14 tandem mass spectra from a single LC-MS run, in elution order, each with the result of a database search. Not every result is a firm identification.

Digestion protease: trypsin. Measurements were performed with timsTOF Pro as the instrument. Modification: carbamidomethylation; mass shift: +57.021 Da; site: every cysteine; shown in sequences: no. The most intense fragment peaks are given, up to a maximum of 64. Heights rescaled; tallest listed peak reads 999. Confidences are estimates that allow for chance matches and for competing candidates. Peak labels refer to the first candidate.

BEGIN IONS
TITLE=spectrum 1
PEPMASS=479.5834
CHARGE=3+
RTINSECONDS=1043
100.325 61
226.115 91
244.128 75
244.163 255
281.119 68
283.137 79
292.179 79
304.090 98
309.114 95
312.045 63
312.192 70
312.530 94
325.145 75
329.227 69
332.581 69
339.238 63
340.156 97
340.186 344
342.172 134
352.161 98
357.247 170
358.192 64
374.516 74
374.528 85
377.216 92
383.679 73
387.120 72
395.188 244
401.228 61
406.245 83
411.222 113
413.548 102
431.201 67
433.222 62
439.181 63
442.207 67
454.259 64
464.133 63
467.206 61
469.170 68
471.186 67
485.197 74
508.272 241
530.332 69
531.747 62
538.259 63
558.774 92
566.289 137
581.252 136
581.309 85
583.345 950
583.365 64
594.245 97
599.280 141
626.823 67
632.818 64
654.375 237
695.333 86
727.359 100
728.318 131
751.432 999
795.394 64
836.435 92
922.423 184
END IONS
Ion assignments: y2+ 244.163 | y3+ 357.247 | y5+ 583.345 | y5++ 292.179 | y6+ 654.375 | y7+ 751.432 | y12++ 626.823 | y3-H2O+ 339.238 | b3-H2O+ 281.119 | b8-NH3++ 383.679 | b11-H2O++ 531.747 | internal PEL 340.186 | internal PAPE 395.188 | internal APEL 411.222 | internal PAPEL 508.272
Plausible peptides:
1. SPNSDGKPAPELPK | good

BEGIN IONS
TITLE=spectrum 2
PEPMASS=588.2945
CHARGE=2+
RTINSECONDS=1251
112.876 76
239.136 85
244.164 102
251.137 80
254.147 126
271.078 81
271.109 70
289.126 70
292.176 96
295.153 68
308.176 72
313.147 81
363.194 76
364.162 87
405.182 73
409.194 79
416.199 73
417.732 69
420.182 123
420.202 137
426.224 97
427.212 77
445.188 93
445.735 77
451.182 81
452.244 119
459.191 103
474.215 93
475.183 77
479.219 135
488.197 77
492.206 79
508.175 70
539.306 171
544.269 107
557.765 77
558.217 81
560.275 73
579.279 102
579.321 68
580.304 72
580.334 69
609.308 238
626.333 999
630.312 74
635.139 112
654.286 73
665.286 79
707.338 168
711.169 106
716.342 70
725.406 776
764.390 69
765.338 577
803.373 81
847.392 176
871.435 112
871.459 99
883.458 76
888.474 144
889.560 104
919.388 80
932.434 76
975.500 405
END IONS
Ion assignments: y3+ 426.224 | y4+ 539.306 | y5+ 626.333 | y6+ 725.406 | y7+ 888.474 | y8+ 975.500 | b4+ 451.182 | y2-NH3+ 295.153 | y3-NH3+ 409.194 | y5-NH3+ 609.308 | y7-NH3+ 871.435 | y9-NH3++ 544.269 | b8-NH3+ 847.392
Plausible peptides:
1. AESYVSINHR | firm

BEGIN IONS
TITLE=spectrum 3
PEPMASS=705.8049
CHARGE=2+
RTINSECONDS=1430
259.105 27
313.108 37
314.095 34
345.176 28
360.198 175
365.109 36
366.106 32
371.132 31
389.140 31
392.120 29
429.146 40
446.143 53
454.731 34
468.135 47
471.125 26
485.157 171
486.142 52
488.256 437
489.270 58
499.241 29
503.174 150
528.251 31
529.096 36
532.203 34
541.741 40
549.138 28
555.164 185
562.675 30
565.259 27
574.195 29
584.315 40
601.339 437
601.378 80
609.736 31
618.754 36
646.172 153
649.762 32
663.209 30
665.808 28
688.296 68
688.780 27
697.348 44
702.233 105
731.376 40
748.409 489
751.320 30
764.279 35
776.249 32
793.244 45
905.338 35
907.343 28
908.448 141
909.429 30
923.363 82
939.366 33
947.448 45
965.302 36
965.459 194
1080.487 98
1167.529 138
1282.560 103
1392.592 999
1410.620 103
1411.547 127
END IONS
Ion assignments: y3+ 360.198 | y4+ 488.256 | y5+ 601.339 | y6+ 748.409 | y7+ 908.448 | y7++ 454.731 | y8+ 965.459 | y9+ 1080.487 | y10+ 1167.529 | y11+ 1282.560 | b4+ 446.143 | b5+ 503.174 | b6+ 663.209 | b8+ 923.363 | y5-NH3+ 584.315 | y6-NH3+ 731.376 | b3-H2O+ 313.108 | b3-NH3+ 314.095 | b5-H2O+ 485.157 | b5-NH3+ 486.142 | b6-NH3+ 646.172 | b7-NH3+ 793.244 | b8-H2O+ 905.338
Plausible peptides:
1. QDSDGCFIQQGR | firm

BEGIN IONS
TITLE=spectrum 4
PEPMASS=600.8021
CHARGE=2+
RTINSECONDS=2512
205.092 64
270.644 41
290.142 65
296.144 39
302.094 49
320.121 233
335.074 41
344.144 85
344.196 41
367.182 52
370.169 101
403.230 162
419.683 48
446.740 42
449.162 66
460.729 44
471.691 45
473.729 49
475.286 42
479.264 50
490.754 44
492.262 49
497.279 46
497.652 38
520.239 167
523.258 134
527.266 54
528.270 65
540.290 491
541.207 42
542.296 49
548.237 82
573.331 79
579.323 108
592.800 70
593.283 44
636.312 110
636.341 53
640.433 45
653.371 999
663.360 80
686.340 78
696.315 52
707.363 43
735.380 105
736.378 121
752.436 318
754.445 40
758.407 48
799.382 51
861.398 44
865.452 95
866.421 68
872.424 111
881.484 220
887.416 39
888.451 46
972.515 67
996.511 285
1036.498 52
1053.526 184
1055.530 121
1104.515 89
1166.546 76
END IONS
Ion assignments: y2+ 290.142 | y3+ 403.230 | y4+ 540.290 | y5+ 653.371 | y6+ 752.436 | y7+ 881.484 | y8+ 996.511 | y9+ 1053.526 | y9++ 527.266 | b3+ 320.121 | b4+ 449.162 | b5+ 548.237 | y4-NH3+ 523.258 | y5-NH3+ 636.341 | y9-NH3+ 1036.498 | a5+ 520.239 | internal GDE 302.094 | internal DEV 344.144
Plausible peptides:
1. FGDEVIHIDR | firm

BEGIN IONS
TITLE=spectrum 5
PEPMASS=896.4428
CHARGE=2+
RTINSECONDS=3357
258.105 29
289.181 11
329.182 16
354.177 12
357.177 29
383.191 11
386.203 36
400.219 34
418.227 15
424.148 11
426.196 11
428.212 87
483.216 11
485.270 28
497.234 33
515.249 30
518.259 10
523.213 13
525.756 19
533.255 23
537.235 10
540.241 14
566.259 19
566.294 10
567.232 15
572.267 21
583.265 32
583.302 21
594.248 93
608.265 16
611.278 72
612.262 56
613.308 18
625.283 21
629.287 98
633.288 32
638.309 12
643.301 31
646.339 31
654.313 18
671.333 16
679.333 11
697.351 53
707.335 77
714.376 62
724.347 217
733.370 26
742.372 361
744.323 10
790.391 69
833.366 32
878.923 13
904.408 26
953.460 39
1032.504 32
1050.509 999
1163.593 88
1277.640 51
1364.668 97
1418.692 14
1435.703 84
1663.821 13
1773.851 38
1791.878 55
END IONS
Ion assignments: y4+ 418.227 | y5+ 533.255 | y6+ 646.339 | y7+ 733.370 | y8+ 790.391 | y9+ 953.460 | y10+ 1050.509 | y10++ 525.756 | y11+ 1163.593 | y12+ 1277.640 | y13+ 1364.668 | y14+ 1435.703 | y16+ 1663.821 | b3+ 258.105 | b4+ 357.177 | b5+ 428.212 | b6+ 515.249 | b7+ 629.287 | b8+ 742.372 | y4-H2O+ 400.219 | y10-H2O+ 1032.504 | y14-NH3+ 1418.692 | b6-H2O+ 497.234 | b7-H2O+ 611.278 | b7-NH3+ 612.262 | a4+ 329.182 | a8+ 714.376 | parent+ 1791.878 | internal ASNI 386.203 | internal PYGSL 518.259 | internal PYGSLD 633.288
Plausible peptides:
1. GAEVASNIPYGSLDEAAK | firm

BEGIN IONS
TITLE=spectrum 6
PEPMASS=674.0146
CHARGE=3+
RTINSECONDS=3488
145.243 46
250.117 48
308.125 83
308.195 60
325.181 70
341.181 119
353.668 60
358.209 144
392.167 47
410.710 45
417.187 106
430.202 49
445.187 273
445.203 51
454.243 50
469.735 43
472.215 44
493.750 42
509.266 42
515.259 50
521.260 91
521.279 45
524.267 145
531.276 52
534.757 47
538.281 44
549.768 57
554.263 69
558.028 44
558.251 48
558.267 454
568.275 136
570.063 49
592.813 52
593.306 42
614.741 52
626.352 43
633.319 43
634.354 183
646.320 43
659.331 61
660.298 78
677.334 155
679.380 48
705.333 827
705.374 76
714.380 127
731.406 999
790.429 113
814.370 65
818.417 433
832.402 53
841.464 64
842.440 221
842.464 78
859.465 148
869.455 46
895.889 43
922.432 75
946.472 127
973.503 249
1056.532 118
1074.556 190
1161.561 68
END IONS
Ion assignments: y3+ 358.209 | y4+ 521.279 | y5+ 634.354 | y6+ 731.406 | y7+ 859.465 | y8+ 973.503 | y9+ 1074.556 | b4+ 445.187 | b5+ 558.267 | b6+ 705.333 | b7+ 818.417 | b8+ 946.472 | b9++ 524.267 | b10+ 1161.561 | y3-NH3+ 341.181 | y6-NH3+ 714.380 | y7-NH3+ 842.440 | y9-H2O+ 1056.532 | y10-H2O++ 592.813 | y10-NH3++ 593.306 | b9-H2O++ 515.259 | a4+ 417.187 | a6+ 677.334 | internal SGY 308.125 | internal QTNQ 472.215
Plausible peptides:
1. HSGYIFIQTNQPIYNPK | firm

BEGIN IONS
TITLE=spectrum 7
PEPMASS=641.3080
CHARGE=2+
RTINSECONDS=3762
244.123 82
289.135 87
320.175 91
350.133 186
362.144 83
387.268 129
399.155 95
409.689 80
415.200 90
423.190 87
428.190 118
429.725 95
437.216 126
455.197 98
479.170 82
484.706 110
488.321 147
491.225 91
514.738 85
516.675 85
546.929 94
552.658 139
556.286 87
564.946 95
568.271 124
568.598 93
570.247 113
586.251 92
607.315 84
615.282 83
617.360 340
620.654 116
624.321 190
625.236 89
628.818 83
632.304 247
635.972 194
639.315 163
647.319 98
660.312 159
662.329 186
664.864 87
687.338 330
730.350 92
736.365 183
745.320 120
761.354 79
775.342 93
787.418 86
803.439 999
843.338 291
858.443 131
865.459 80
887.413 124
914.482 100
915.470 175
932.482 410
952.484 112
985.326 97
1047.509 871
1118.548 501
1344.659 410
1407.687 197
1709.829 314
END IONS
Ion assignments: y3+ 387.268 | y4+ 488.321 | y5+ 617.360 | y6+ 803.439 | y7+ 932.482 | y8+ 1047.509 | y9+ 1118.548 | b3+ 350.133 | b4+ 479.170 | y7-H2O+ 914.482 | y7-NH3+ 915.470 | parent-H2O++ 632.304
Plausible peptides:
1. YADEWETLVR | firm

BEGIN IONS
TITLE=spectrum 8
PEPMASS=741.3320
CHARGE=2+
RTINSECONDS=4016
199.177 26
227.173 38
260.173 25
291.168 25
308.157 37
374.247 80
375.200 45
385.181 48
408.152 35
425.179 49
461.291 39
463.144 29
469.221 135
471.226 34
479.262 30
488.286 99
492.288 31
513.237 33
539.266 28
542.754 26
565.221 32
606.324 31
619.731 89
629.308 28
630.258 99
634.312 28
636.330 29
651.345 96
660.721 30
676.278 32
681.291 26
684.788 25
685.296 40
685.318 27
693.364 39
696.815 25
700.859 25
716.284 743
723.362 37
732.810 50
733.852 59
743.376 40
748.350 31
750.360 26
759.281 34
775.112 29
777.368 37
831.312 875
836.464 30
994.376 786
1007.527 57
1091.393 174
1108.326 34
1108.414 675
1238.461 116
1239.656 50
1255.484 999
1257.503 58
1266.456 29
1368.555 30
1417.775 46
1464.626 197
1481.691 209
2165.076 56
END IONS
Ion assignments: y3+ 469.221 | y5+ 716.284 | y6+ 831.312 | y7+ 994.376 | y8+ 1108.414 | y9+ 1255.484 | y10+ 1368.555 | y10++ 684.788 | b2+ 227.173 | b3+ 374.247 | b4+ 488.286 | b5+ 651.345 | y8-NH3+ 1091.393 | y9-NH3+ 1238.461 | y9-NH3++ 619.731 | y10-NH3++ 676.278 | a2+ 199.177 | parent-NH3++ 732.810 | internal LFN 375.200 | internal FNY 425.179
Plausible peptides:
1. LLFNYDSCYMR | firm

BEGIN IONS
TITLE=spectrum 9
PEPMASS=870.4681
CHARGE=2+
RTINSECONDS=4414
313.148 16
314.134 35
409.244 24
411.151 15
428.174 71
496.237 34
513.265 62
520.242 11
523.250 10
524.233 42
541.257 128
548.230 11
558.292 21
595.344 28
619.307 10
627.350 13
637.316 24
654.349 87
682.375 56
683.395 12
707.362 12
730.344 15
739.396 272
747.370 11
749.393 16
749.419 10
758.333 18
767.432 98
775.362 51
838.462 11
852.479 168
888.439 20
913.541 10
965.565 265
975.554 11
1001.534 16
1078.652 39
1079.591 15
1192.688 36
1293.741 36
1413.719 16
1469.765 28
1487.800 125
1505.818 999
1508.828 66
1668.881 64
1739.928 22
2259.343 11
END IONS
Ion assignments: y3+ 409.244 | y5+ 595.344 | y6+ 682.375 | y7+ 739.396 | y8+ 852.479 | y9+ 965.565 | y10+ 1078.652 | y11+ 1192.688 | y12+ 1293.741 | y14+ 1505.818 | y15+ 1668.881 | b5+ 548.230 | b7+ 775.362 | b8+ 888.439 | b9+ 1001.534 | y14-H2O+ 1487.800 | b7-NH3+ 758.333 | a5+ 520.242 | a7+ 747.370 | parent+ 1739.928 | internal PDT 314.134 | internal PDTN 428.174 | internal PDTNI 541.257 | internal PDTNIL 654.349
Plausible peptides:
1. AYPDTNILLGSSVYVK | firm

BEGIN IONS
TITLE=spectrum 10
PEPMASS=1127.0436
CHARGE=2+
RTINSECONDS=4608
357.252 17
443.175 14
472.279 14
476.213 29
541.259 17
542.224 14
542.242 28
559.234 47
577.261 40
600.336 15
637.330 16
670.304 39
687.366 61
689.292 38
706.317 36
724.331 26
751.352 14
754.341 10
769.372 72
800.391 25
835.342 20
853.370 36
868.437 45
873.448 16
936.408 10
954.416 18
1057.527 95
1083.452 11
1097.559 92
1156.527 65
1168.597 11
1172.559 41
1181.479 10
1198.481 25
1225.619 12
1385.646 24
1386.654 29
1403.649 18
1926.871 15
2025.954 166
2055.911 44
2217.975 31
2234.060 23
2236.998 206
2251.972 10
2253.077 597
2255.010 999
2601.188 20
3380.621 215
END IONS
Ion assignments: y5+ 637.330 | y6+ 800.391 | y9+ 1097.559 | y10+ 1168.597 | y11+ 1225.619 | y12+ 1385.646 | y18+ 2025.954 | b5+ 541.259 | b6+ 670.304 | b7+ 769.372 | b8+ 868.437 | b11+ 1156.527 | parent+ 2253.077 | y12+ isotope 1386.654
Plausible peptides:
1. LNPDTEVVCGAPSIYLDYAR | firm
Another precursor seems to contribute: QAEFTFETEDPSWSQDPLK/2 at m/z 1128.01, with y4+ 472.279 | b4+ 476.213 | b5+ 577.261 | y5+ 600.336 | y6+ 687.366 | b6+ 724.331 | b7+ 853.370 | y7+ 873.448 | b8+ 954.416 | y9+ 1057.527 | y10+ 1172.559 | b10+ 1198.481 | y16+ 1926.871 | y17+ 2055.911

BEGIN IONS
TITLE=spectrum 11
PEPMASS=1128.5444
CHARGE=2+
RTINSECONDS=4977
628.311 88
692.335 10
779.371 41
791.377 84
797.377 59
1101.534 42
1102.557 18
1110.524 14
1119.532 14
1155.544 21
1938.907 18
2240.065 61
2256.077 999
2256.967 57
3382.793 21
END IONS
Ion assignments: y5+ 628.311 | y6+ 791.377 | y9+ 1101.534 | y17+ 1938.907 | b8+ 797.377 | b11+ 1155.544 | b7-H2O+ 692.335 | b8-H2O+ 779.371 | parent-H2O++ 1119.532 | parent+ 2256.077
Plausible peptides:
1. GLFGSFTSPNFPNVYPNNQR | good

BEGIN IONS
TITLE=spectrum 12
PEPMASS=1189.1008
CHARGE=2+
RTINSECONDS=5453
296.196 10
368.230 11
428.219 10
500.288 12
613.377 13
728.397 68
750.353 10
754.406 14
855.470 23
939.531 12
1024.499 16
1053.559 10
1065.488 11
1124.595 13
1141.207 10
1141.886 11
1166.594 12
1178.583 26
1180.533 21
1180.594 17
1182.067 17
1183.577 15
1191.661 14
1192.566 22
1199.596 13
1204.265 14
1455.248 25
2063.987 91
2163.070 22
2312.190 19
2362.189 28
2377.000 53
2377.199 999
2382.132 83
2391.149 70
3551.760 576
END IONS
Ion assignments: y8+ 1024.499 | y17+ 2063.987 | y18+ 2163.070 | b4+ 500.288 | b5+ 613.377 | b6+ 728.397 | b9+ 1053.559 | b10+ 1124.595 | b3-H2O+ 296.196 | parent-NH3++ 1180.594 | parent+ 2377.199
Plausible peptides:
1. ITVWIDPLDATQEYTENLQK | good

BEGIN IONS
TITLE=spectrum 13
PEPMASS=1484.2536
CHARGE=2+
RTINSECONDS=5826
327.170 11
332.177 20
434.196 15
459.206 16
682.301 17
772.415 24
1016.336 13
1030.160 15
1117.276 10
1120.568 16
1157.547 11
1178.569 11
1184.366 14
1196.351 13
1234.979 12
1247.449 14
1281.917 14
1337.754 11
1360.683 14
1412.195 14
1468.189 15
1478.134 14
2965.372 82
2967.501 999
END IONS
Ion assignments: y5+ 682.301 | y9+ 1120.568 | b8+ 772.415 | b14+ 1360.683 | parent+ 2967.501
Plausible peptides:
1. GNSLLSSISVSDLSSSLSLPLEVEYQDK | tentative

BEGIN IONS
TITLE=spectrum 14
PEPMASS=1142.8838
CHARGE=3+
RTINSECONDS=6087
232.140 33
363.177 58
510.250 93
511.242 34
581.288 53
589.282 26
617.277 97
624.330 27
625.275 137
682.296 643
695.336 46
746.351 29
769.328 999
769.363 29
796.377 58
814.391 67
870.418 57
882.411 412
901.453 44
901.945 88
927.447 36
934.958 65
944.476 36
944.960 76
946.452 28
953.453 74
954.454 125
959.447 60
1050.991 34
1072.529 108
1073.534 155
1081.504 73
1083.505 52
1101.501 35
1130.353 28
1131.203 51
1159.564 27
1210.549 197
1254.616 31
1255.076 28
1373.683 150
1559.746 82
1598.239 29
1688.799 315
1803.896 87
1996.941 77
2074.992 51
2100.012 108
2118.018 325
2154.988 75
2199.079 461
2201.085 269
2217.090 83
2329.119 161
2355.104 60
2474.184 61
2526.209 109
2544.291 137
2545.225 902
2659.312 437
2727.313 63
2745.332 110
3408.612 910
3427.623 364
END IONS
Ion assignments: y2+ 232.140 | y3+ 363.177 | y5+ 625.275 | y6+ 682.296 | y7+ 769.328 | y8+ 882.411 | y9+ 953.453 | y10+ 1081.504 | y11+ 1210.549 | y18+ 1996.941 | y20+ 2154.988 | y22+ 2355.104 | b5+ 510.250 | b6+ 581.288 | b7+ 695.336 | b8+ 796.377 | b9+ 959.447 | b10+ 1072.529 | b11+ 1159.564 | b13+ 1373.683 | b15+ 1559.746 | b16+ 1688.799 | b20+ 2118.018 | b21+ 2217.090 | b23+ 2474.184 | b24+ 2545.225 | b26+ 2745.332 | b20-H2O+ 2100.012 | b21-H2O+ 2199.079 | b22-NH3+ 2329.119 | b26-H2O+ 2727.313
Plausible peptides:
1. VPDTPANTYISITGEEISQTVEQAISGDFMGR | good